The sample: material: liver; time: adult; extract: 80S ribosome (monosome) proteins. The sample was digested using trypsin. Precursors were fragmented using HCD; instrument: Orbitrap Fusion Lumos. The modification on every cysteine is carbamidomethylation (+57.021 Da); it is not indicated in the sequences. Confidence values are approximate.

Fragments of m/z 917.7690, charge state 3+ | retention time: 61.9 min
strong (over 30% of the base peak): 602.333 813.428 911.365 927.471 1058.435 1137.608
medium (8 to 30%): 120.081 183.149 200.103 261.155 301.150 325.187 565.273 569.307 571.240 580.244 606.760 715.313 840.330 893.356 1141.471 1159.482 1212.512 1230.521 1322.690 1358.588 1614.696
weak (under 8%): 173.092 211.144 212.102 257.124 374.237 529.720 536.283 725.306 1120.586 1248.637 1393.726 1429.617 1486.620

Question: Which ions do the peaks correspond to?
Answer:
y2	261.16
y3	374.24
y5	602.33
y7	813.43
y8	927.47
y10	1137.61
y10 2+	569.31
y12	1322.69
y13	1393.73
b5	565.27
b6	725.31
b7	840.33
b8	911.37
b9	1058.44
b9 2+	529.72
b10	1159.48
b10 2+	580.24
b11	1230.52
b12	1358.59
b13	1429.62
b13 2+	715.31
b15	1614.70
y10-NH3	1120.59
y11-NH3	1248.64
b8-H2O	893.36
b10-H2O	1141.47
b10-H2O 2+	571.24
b11-H2O	1212.51
b11-H2O 2+	606.76
a2	173.09
internal PI-CO	183.15
internal AQ	200.10
internal PI	211.14
internal NP	212.10
internal QAG	257.12
internal TAQ	301.15
internal PIN	325.19
internal PINPN	536.28
Imm-F	120.08

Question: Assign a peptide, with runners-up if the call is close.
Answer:
1. EANHLCDAFTAQAGQPINPNPMLNK	near certain

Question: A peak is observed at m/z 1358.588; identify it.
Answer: Peak m/z 1358.588 -> b12: the first 12 residues (EANHLCDAFTAQ), charge 1+.

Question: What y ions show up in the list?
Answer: y2, y3, y5, y7, y8, y10, y12 and y13.

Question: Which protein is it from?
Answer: Cytochrome P450 2D9 (Cyp2d9, P11714), residues 159 to 183.

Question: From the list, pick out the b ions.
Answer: b5, b6, b7, b8, b9, b10, b11, b12, b13 and b15.